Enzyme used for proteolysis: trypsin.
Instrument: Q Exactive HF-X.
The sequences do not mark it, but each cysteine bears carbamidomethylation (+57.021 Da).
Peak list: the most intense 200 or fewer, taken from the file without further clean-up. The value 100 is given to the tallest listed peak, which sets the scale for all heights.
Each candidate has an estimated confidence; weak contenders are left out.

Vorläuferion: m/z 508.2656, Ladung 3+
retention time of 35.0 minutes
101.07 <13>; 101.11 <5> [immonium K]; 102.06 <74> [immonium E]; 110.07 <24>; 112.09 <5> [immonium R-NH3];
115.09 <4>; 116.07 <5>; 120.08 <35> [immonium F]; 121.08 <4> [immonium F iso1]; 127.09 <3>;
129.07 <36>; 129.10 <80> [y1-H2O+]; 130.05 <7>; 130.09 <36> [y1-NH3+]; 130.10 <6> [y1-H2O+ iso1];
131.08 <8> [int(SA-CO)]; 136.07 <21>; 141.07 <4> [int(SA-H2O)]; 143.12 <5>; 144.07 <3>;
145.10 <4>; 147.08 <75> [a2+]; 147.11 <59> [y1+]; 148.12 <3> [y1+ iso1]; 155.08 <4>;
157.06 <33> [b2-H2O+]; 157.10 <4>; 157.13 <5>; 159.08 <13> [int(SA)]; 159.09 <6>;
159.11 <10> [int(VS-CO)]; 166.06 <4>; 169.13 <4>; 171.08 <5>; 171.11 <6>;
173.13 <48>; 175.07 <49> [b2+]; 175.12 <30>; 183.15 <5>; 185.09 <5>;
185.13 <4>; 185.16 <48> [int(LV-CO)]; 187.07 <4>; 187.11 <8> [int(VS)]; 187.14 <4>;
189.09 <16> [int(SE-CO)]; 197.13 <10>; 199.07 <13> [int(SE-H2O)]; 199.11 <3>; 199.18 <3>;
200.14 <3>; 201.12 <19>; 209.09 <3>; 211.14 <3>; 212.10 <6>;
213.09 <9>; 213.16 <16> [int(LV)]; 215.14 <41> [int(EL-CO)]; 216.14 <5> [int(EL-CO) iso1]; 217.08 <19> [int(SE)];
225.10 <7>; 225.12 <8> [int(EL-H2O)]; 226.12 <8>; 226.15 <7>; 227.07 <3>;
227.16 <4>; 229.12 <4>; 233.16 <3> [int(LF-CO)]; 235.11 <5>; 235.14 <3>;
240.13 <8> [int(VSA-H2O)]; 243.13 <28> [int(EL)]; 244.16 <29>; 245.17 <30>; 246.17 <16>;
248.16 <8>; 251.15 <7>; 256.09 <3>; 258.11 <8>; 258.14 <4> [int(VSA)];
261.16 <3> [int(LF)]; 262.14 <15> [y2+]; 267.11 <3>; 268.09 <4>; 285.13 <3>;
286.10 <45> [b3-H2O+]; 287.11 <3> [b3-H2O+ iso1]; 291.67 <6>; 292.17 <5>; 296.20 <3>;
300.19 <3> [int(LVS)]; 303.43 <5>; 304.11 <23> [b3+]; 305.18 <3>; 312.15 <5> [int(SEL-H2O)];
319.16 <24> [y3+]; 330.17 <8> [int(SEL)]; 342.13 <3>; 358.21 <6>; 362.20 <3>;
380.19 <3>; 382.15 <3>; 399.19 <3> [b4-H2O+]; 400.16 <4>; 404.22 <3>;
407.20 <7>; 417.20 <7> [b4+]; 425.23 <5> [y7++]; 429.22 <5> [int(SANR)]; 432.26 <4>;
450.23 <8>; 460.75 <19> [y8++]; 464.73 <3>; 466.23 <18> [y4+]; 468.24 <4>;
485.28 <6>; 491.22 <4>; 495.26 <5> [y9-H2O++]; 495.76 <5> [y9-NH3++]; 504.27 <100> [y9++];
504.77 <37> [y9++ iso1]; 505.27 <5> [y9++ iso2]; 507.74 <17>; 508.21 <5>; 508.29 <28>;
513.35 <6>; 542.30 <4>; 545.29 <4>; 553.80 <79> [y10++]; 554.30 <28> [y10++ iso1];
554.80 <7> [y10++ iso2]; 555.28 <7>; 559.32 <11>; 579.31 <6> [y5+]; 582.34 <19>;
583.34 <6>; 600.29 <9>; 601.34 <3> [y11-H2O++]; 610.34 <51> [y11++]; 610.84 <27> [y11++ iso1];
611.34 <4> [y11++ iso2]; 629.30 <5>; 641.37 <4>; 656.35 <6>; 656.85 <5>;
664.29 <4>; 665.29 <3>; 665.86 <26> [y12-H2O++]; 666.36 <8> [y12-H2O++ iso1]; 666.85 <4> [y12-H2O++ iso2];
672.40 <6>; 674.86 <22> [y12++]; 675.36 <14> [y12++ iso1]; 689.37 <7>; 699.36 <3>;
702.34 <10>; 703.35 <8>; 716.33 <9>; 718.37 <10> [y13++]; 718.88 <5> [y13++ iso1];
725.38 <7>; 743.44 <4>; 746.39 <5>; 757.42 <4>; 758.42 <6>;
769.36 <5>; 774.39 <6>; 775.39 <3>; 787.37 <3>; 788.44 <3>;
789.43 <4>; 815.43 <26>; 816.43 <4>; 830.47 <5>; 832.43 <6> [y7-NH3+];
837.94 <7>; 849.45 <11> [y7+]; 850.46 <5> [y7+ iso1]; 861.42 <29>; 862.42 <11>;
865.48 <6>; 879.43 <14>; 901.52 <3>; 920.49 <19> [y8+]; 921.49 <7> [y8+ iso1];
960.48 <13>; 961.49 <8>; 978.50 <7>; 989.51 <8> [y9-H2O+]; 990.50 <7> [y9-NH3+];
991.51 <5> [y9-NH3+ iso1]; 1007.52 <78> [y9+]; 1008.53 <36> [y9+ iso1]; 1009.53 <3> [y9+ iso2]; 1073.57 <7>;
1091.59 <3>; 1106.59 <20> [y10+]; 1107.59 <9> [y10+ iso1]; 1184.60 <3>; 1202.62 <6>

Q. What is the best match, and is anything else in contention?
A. SSELVSANRLFGDK
Assignment confidence: near certain
Could also be: n/a